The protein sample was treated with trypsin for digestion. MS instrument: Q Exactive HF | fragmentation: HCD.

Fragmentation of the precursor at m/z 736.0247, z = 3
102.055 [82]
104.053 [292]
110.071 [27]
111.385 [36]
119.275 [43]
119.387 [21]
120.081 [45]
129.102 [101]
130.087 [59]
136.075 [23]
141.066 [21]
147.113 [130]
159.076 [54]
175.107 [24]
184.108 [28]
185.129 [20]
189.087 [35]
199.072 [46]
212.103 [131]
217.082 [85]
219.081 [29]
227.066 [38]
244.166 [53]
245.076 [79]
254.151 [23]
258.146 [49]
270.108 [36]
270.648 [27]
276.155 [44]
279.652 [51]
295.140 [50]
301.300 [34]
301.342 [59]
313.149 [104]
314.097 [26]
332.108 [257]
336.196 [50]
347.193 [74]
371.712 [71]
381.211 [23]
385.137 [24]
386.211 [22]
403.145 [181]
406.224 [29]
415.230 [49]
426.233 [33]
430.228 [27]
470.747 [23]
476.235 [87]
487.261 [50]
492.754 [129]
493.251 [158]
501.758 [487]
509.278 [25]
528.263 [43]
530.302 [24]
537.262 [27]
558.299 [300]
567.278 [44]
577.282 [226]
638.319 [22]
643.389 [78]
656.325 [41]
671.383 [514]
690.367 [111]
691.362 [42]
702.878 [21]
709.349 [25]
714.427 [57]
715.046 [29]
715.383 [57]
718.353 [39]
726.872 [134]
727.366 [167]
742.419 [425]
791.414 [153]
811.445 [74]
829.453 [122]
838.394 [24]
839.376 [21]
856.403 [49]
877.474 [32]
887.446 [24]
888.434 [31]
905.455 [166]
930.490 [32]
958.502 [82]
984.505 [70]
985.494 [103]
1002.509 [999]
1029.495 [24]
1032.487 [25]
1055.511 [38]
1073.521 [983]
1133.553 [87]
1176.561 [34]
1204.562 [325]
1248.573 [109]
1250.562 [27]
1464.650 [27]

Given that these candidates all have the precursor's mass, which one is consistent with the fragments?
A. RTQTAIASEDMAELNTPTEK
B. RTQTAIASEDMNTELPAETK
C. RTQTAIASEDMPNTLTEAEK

Answer: C, RTQTAIASEDMPNTLTEAEK. Matched b and y ions by option: 22 for A, 21 for B and 28 for C.

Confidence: almost certain
Fragment ions:
imm E 102.055
imm M 104.053
y1-18 129.102
y1-17 130.087
internal AS-18 141.066
y1 147.113
internal AS 159.076
internal PN-28 184.108
internal AI 185.129
internal SE-28 189.087
internal SE-18 199.072
internal PN 212.103
internal SE 217.082
internal ED-18 227.066
internal ED 245.076
y2-18 258.146
b5-18^2 270.648
y2 276.155
b5^2 279.652
internal PNT-18 295.140
internal PNT 313.149
internal SED-18 314.097
internal SED 332.108
b6^2 336.196
y3 347.193
b7^2 371.712
b3 386.211
internal ASED 403.145
b8-18^2 406.224
b8^2 415.230
internal PNTL 426.233
internal NTLT 430.228
b9-18^2 470.747
y4 476.235
b4 487.261
y9-18^2 492.754
y9-18^2+i 493.251
y9^2 501.758
b10-18^2 528.263
a5 530.302
b10^2 537.262
b5 558.299
y10^2 567.278
y5 577.282
a6 643.389
internal PNTLTE 656.325
b6 671.383
y6 690.367
a7 714.427
b7 742.419
y7 791.414
b8-18 811.445
b8 829.453
y8-18 887.446
y8-17 888.434
y8 905.455
b9 958.502
y9-18 984.505
y9 1002.509
b10-18 1055.511
b10 1073.521
y10 1133.553
a11 1176.561
b11 1204.562
y11 1248.573
y13 1464.650